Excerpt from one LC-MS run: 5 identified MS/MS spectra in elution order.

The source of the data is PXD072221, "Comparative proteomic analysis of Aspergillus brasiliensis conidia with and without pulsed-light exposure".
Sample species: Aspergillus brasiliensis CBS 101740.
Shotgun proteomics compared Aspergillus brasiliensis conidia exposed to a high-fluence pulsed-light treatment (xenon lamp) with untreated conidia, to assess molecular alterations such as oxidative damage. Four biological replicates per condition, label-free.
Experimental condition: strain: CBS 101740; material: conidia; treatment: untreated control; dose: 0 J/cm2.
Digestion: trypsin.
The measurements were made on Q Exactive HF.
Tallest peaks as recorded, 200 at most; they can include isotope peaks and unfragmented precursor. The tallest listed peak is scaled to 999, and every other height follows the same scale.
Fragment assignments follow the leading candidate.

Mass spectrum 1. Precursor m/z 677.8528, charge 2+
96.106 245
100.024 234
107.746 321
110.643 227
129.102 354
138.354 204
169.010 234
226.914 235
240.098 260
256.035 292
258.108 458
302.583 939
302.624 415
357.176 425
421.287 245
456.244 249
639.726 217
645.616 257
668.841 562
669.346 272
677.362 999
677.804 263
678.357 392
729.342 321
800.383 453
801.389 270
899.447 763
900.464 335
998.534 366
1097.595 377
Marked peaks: 729.342 [y7]; 800.383 [y8 +A]; 899.447 [y9 +V]; 998.534 [y10 +V]; 1097.595 [y11 +V]; 258.108 [b2 +QE]; 357.176 [b3 +V]; 456.244 [b4 +V]; 240.098 [b2-H2O]; 668.841 [p-H2O++]; 669.346 [p-H2O++ 13C]; 801.389 [y8 13C]
Best candidate: QEVVVADEGGPVR (90%)

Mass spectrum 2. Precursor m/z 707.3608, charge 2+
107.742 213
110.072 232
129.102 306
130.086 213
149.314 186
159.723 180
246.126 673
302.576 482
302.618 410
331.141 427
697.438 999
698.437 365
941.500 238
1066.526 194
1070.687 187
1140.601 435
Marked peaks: 697.438 [y6]; 941.500 [y8 +ED]; 1140.601 [y11 +GAA]; 331.141 [b3 +C(cam)LG]; 246.126 [a2]; 698.437 [y6 13C]
Best candidate: C(cam)LGAAEDPALIQR (90%)

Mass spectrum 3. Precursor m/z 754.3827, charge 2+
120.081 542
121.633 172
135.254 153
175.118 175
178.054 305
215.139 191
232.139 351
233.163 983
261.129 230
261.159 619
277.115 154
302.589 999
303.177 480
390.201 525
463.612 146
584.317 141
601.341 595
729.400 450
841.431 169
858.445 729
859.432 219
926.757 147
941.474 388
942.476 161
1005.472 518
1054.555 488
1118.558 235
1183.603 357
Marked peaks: 175.118 [y1 +R]; 232.139 [y2 +G]; 303.177 [y3 +A]; 601.341 [y6 +GQI]; 729.400 [y7 +Q]; 858.445 [y8 +E]; 1005.472 [y9 +M(ox)]; 1118.558 [y10 +L]; 261.159 [b2 +IF]; 390.201 [b3 +E]; 584.317 [y6-NH3]; 941.474 [y9-CH4SO]; 1054.555 [y10-CH4SO]; 1183.603 [y11-CH4SO]; 233.163 [a2]; 277.115 [int FE]; 120.081 [Imm-F]; 942.476 [y9-CH4SO 13C]
Best candidate: IFELM(ox)EQGQIAGR (99%)

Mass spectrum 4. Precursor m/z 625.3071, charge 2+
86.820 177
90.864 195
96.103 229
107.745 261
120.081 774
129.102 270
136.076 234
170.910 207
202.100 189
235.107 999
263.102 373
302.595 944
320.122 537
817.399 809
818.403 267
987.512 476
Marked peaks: 817.399 [y7]; 987.512 [y9 +GL]; 263.102 [b2 +DF]; 320.122 [b3 +G]; 235.107 [a2]; 120.081 [Imm-F]; 818.403 [y7 13C]
Best candidate: DFGLGEEEVVR (90%)

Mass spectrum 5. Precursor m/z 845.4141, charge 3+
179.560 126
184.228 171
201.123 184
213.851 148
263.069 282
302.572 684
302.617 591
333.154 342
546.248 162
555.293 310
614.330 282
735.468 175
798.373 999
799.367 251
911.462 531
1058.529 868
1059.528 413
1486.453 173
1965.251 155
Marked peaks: 555.293 [y5]; 798.373 [y8 +GGE]; 911.462 [y9 +L]; 1058.529 [y10 +F]; 333.154 [b3 +QGF]; 614.330 [b6 +PAI]; 263.069 [int M(ox)D]; 1059.528 [y10 13C]
Best candidate: QGFPAITDTGIM(ox)DIFLGGEGFGFK (90%)